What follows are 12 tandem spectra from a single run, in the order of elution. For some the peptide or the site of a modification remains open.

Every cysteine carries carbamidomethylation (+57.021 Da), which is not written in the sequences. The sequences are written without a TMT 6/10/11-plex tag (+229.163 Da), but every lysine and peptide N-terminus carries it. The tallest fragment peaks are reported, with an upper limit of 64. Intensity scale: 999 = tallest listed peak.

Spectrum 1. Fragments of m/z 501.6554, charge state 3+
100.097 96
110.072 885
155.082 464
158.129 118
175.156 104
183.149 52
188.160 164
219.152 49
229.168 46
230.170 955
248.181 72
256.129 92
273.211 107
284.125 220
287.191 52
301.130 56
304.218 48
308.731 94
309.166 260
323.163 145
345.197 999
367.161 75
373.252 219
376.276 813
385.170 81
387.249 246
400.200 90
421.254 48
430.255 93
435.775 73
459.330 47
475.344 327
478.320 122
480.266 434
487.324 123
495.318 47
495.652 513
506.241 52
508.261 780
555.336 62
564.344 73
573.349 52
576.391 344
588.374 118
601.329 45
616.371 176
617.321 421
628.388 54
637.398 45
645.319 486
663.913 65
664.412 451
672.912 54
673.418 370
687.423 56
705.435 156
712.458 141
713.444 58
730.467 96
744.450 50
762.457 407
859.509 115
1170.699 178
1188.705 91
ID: unassigned

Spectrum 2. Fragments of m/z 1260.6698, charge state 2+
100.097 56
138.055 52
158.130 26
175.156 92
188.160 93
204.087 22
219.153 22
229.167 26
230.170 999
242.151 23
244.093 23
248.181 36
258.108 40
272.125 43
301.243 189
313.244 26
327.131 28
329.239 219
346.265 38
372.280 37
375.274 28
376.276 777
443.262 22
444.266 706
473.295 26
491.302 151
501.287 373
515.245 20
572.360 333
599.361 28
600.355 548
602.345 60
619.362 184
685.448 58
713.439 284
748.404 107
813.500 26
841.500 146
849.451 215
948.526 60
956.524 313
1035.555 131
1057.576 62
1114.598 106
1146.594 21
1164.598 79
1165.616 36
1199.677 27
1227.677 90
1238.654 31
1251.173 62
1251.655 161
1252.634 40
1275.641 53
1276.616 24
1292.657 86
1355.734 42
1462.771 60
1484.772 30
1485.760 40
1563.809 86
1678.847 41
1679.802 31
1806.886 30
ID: VDGVIQDTGIQESVTEQDK picked at isotope +1 (confident, 99%)
Elemental formula: C101[13C]8H181N25[15N]2O40
Stretches of unproven order: none
Interpreted peaks:
230.17 intact tag
242.15 internal IQ
244.09 internal QD
258.11 internal QE
272.13 internal DGV
301.24 a1
329.24 b1
376.28 y1
444.27 b2
473.30 a3
491.30 y2
501.29 b3
572.36 a4
600.36 b4
619.36 y3
685.45 a5
713.44 b5
748.40 y4
813.50 a6
841.50 b6
849.45 y5
948.53 y6
956.52 b7
1035.56 y7
1057.58 b8
1114.60 b9
1146.59 y8-H2O
1164.60 y8
1199.68 a10
1227.68 b10
1251.17 p-H2O 2+
1251.66 p-NH3 2+
1275.64 y9-NH3
1292.66 y9
1355.73 b11
1462.77 y11
1484.77 b12
1563.81 y12
1678.85 y13
1806.89 y14

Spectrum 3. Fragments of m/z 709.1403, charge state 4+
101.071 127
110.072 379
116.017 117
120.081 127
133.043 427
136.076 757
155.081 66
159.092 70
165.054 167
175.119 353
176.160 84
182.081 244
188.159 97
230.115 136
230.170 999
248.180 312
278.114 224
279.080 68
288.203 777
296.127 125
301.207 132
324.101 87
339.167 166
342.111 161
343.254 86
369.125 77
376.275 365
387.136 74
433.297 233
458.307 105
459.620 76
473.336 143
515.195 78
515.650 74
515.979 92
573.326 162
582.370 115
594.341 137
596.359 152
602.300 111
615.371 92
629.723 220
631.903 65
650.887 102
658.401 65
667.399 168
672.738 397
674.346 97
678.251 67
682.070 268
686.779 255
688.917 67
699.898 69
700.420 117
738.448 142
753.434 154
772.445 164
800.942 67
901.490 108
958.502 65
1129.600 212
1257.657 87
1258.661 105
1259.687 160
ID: LAGKPTHVNVSVVM(ox)AEVDGICY (likely, 65%)
Interpreted peaks:
110.07 H immonium
133.04 C(cam) immonium
136.08 Y immonium
182.08 y1
230.17 intact tag
324.10 y2-H2O
342.11 y2
343.25 b1
459.62 b9 3+
582.37 b7 2+
631.90 b8 2+
688.92 b9 2+
738.45 b10 2+

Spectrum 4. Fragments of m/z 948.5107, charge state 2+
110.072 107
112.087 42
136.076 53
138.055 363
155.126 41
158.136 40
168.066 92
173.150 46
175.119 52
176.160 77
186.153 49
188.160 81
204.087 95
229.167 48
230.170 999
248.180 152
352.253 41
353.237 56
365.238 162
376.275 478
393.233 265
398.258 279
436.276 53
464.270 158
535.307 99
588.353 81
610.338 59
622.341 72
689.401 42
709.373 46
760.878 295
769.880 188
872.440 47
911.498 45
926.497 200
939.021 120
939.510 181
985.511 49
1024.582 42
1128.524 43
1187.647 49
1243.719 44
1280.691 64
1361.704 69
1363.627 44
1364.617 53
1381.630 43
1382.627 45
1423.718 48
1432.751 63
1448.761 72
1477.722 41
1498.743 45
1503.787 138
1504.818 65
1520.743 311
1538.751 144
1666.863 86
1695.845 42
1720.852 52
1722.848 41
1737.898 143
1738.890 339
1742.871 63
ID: YAASSYLSLTPDK with a sodium ion in place of a proton (+21.982 Da) (unlocalised) (probable, 90%)
Interpreted peaks:
136.08 Y immonium
230.17 intact tag
365.24 a1
376.28 y1
393.23 b1
436.28 a2
464.27 b2
535.31 b3
610.34 y3
622.34 b4
709.37 b5
872.44 b6
911.50 y6
939.51 p-H2O 2+
985.51 b7
1024.58 y7
1187.65 y8
1361.70 y10
1432.75 y11
1503.79 y12
1520.74 b12

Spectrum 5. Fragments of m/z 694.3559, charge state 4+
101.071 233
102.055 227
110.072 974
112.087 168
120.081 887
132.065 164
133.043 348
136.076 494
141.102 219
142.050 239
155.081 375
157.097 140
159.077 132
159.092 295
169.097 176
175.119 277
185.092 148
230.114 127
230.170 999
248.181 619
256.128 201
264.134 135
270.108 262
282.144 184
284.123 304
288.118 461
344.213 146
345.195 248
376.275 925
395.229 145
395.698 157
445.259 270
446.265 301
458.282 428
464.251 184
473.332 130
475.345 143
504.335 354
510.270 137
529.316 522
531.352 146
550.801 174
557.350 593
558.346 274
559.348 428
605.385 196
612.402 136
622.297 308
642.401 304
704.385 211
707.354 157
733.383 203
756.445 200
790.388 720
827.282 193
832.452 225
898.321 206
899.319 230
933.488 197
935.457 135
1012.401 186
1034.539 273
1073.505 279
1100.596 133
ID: DIVMTQTPLSLSVSPGEPASISCR (likely, 65%)
Interpreted peaks:
101.07 Q immonium
102.06 E immonium
112.09 R-NH3 immonium
133.04 C(cam) immonium
175.12 y1
230.17 intact tag
345.20 b1
395.70 y7 2+
458.28 b2
557.35 b3
622.30 y5
790.39 y7
1073.51 y10

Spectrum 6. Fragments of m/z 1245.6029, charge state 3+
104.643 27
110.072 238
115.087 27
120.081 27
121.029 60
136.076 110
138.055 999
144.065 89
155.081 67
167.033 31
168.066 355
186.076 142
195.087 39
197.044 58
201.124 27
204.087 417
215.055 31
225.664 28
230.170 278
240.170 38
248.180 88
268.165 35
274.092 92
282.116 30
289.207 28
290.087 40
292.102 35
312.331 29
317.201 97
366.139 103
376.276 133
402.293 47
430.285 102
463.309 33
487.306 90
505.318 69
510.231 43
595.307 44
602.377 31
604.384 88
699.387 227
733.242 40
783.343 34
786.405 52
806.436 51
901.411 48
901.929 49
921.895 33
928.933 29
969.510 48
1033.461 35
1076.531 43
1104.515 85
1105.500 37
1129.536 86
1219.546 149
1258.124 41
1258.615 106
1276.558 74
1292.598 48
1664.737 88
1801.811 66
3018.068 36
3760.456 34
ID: SLGPN(deam)SCSANGPGLYLIHGSDLYCYSDVEK picked at isotope +2 (probable, 90%)
Elemental formula: C157[13C]8H252N38[15N]2O54S2
Stretches of unproven order: P4-N5, C7-A9, G11-I17, G19-L22, S26-D27
Interpreted peaks:
110.07 H immonium
136.08 Y immonium
230.17 intact tag
268.17 internal LGP
282.12 internal HGS
289.21 a1
317.20 b1
376.28 y1
402.29 a2
430.29 b2
487.31 b3
505.32 y2
604.38 y3
699.39 b5
786.41 b6
806.44 y5
901.41 y13 2+
969.51 y6
1104.52 b9
1129.54 y7
1258.12 y20 2+
1258.62 y20 2+ 13C
1292.60 y8
1664.74 y12
1801.81 y13

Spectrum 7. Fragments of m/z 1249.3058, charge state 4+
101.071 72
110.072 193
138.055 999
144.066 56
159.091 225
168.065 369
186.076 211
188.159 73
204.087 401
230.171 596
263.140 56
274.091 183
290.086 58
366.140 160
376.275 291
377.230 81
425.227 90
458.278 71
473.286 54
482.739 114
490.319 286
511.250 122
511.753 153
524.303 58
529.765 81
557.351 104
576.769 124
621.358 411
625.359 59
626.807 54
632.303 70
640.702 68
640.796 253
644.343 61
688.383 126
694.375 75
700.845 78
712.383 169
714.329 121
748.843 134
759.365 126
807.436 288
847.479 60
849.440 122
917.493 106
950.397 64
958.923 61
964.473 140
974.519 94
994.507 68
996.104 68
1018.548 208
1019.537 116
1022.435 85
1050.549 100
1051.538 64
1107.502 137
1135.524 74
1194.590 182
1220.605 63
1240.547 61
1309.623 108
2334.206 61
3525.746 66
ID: FFTSHN(deam)GMQFSTWDNDNDKYEGNCAEQDGSGWWMNK picked at isotope +2 (probable, 90%)
Elemental formula: C210[13C]12H310N53[15N]3O70S3
Stretches of unproven order: F1-F2, S11-D14, N15-Q27, G29-S30, G31-W32
Interpreted peaks:
101.07 Q immonium
110.07 H immonium
159.09 W immonium
230.17 intact tag
376.28 y1
425.23 b5 2+
473.29 y2-NH3
482.74 b6 2+
490.32 y2
511.25 b7 2+
511.75 b7 2+ 13C
524.30 b2
576.77 b8 2+
621.36 y3
625.36 b3
640.80 b9 2+
694.38 b4-H2O
712.38 b4
714.33 b10 2+
748.84 b11-H2O 2+
807.44 y4
849.44 b5
958.92 b14 2+
964.47 b6
1050.55 y6
1194.59 y8
1309.62 y9

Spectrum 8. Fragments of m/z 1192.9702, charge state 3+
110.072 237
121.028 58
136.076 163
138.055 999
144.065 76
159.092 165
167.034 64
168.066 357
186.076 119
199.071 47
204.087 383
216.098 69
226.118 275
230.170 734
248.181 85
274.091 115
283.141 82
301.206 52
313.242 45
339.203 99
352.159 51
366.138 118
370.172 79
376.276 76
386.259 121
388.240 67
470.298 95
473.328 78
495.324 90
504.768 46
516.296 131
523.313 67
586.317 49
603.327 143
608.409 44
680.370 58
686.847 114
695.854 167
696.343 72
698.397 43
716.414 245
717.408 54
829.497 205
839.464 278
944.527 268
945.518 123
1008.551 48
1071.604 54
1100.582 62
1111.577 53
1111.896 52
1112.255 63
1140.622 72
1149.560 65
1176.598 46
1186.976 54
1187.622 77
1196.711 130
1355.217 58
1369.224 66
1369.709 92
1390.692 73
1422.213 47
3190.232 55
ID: ASQSLLHSDGNTYLNWFRQKPGQSPQR picked at isotope +3 (possible, 55%)
Interpreted peaks:
110.07 H immonium
136.08 Y immonium
159.09 W immonium
230.17 intact tag
301.21 b1
388.24 b2
516.30 b3
603.33 b4
698.40 b5-H2O
716.41 b5
829.50 b6

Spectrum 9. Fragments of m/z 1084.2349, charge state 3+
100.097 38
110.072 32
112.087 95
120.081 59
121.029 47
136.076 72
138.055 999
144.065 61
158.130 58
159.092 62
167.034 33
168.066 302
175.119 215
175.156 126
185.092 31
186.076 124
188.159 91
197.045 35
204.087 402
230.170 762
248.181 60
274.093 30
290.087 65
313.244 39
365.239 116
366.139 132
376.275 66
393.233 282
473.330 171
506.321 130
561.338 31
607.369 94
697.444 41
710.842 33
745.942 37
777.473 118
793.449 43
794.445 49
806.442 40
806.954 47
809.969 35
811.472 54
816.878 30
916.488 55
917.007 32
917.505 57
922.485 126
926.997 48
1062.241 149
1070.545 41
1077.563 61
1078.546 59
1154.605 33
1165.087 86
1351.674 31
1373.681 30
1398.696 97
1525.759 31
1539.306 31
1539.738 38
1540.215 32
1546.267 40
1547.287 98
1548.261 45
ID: YLTWEPLKEPDQTNMFAVTSMLR with a sodium ion in place of a proton (+21.982 Da) (unlocalised) (possible, 40%)
Interpreted peaks:
112.09 R-NH3 immonium
120.08 F immonium
136.08 Y immonium
159.09 W immonium
175.12 y1
230.17 intact tag
365.24 a1
393.23 b1
506.32 b2
607.37 b3
697.44 internal EPLK
793.45 b4
809.97 b9 2+
816.88 y14 2+
922.49 b5
927.00 b11 2+
1078.55 p-NH3 3+
1165.09 y18 2+
1398.70 y12

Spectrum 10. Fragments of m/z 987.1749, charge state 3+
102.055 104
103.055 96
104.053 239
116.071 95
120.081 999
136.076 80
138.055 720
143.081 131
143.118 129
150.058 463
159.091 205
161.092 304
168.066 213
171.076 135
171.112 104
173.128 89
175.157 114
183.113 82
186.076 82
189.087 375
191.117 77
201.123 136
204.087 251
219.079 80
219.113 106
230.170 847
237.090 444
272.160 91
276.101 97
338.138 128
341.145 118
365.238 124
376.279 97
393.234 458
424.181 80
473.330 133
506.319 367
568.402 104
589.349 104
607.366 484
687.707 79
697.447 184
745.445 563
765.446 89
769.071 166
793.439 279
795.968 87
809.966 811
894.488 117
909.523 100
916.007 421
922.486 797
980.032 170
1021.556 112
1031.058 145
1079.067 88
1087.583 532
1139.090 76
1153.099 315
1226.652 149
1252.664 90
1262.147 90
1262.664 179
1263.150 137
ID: YLTWEPLKEPDQTNMFAVTSM (confident, 99%)
Elemental formula: C129[13C]8H209N27[15N]2O39S2
Specificity: one end was not made by the enzyme
Stretches of unproven order: P6-K8, P10-D11, T13-N14, F16-A17
Interpreted peaks:
102.06 E immonium
104.05 M immonium
120.08 F immonium
136.08 Y immonium
143.12 internal AV-CO
150.06 y1
159.09 W immonium
161.09 internal TS-CO
171.08 internal TS-H2O
171.11 internal AV
173.13 internal VT-CO
183.11 internal VT-H2O
189.09 internal TS
191.12 internal FA-CO
201.12 internal VT
219.08 y2-H2O
219.11 internal FA
230.17 intact tag
237.09 y2
272.16 internal AVT
338.14 y3
341.15 internal PDQ
365.24 a1
393.23 b1
506.32 b2
568.40 internal PLK
589.35 b3-H2O
607.37 b3
697.45 internal EPLK
745.45 b8 2+
765.45 a4
793.44 b4
809.97 b9 2+
894.49 a5
909.52 internal PLKEPD
916.01 b11 2+
922.49 b5
980.03 b12 2+
1021.56 b13-H2O 2+
1079.07 b14-NH3 2+
1087.58 b14 2+
1153.10 b15 2+
1262.15 b17 2+

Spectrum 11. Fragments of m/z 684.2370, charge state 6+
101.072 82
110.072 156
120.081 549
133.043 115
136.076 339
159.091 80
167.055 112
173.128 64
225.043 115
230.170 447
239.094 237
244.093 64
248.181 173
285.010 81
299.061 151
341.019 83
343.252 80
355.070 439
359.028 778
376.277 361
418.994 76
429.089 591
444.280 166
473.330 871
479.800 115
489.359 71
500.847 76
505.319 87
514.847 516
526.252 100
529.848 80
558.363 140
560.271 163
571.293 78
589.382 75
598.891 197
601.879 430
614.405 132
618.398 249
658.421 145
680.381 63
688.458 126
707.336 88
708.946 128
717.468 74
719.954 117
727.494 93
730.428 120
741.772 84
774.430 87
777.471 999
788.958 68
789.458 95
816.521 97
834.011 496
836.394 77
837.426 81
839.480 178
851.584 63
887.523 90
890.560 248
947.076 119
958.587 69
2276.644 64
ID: LSLQKPALEDLLLGSNASLTCTLSGLKDPK picked at isotope +1 (possible, 60%); else LSLQKPALEDLLLGSN(deam)ASLTCTLSGLKDPK (possible, 40%)
Either deamidation, or the instrument picked a heavier isotope.
Interpreted peaks under the best match:
101.07 Q immonium
133.04 C(cam) immonium
230.17 intact tag
343.25 b1
376.28 y1
473.33 y2
514.85 b5 2+
526.25 internal PALED
529.85 y5 2+
558.36 y6 2+
598.89 b7 2+
601.88 y7 2+
658.42 y8 2+
708.95 y9 2+
719.95 b9 2+
777.47 b10 2+
788.96 y10 2+
789.46 y10 2+ 13C
834.01 b11 2+
839.48 y11 2+
887.52 y12-NH3 2+
890.56 b12 2+

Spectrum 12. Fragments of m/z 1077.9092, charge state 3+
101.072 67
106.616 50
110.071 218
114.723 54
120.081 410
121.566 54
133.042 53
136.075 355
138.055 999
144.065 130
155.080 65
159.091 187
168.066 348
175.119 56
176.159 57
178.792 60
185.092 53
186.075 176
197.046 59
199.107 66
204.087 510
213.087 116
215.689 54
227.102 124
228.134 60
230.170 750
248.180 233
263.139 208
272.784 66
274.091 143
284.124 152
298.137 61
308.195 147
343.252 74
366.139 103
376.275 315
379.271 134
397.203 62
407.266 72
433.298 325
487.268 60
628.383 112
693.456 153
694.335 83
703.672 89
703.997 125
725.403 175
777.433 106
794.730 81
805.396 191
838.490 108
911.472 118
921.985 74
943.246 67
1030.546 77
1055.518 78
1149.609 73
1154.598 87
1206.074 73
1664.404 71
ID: ILGDMRPGDYFDLVLFGSEVQSWK picked at isotope +1 (likely, 75%)
Interpreted peaks:
101.07 Q immonium
120.08 F immonium
136.08 Y immonium
159.09 W immonium
230.17 intact tag
343.25 b1
376.28 y1
628.38 b4
777.43 y4
805.40 b12 2+
911.47 b14 2+
1149.61 y8

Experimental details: Sample origin: Canis lupus familiaris. Plasma proteome profiles of dogs with pyometra, a uterine inflammatory disease from secondary bacterial infection, were compared with clinically healthy dogs. Six healthy and six affected bitches were analysed with TMT sixplex labelling, with a pooled internal standard in each set. Sample details: material: blood plasma. The sample was digested using trypsin. MS/MS acquired on Q Exactive Plus.